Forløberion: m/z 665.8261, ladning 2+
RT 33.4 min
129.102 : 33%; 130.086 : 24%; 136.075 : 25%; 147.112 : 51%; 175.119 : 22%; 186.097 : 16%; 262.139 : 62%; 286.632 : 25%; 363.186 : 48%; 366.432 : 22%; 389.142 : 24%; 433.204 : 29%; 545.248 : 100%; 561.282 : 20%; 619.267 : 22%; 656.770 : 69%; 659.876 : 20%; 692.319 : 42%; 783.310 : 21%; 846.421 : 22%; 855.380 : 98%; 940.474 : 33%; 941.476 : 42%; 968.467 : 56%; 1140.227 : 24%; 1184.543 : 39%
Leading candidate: C(cam)RLN(deam)FYITDK (98%)
Modified residues: carbamidomethylation on C1 and deamidation on N4; Calculated mass: 1329.6387 Da; Mass error: -0.8 ppm; Bond coverage: 6 of 9; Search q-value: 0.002; Protein: Lipid/polyisoprenoid-binding YceI-like domain-containing protein (Fjoh_1778, A5FJ15); Residues: 120-129; Residues the ladder does not order: C1-N4
Peak assignments:
129.102 : 33% <y1-H2O>; 130.086 : 24% <y1-NH3>; 136.075 : 25% <Y immonium>; 147.112 : 51% <y1>; 175.119 : 22% <none>; 186.097 : 16% <none>; 262.139 : 62% <y2>; 286.632 : 25% <none>; 363.186 : 48% <y3>; 366.432 : 22% <none>; 389.142 : 24% <none>; 433.204 : 29% <none>; 545.248 : 100% <b4>; 561.282 : 20% <none>; 619.267 : 22% <none>; 656.770 : 69% <none>; 659.876 : 20% <none>; 692.319 : 42% <b5>; 783.310 : 21% <none>; 846.421 : 22% <none>; 855.380 : 98% <b6>; 940.474 : 33% <a7>; 941.476 : 42% <none>; 968.467 : 56% <b7>; 1140.227 : 24% <none>; 1184.543 : 39% <b9>

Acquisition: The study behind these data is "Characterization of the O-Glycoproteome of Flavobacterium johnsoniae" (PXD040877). The sample derives from Flavobacterium johnsoniae UW101. Sample conditions: strain: UW101; extract: SDS-PAGE gel bands, trypsin digest. Digestion: trypsin. Mass spectrometer: Orbitrap Fusion Lumos.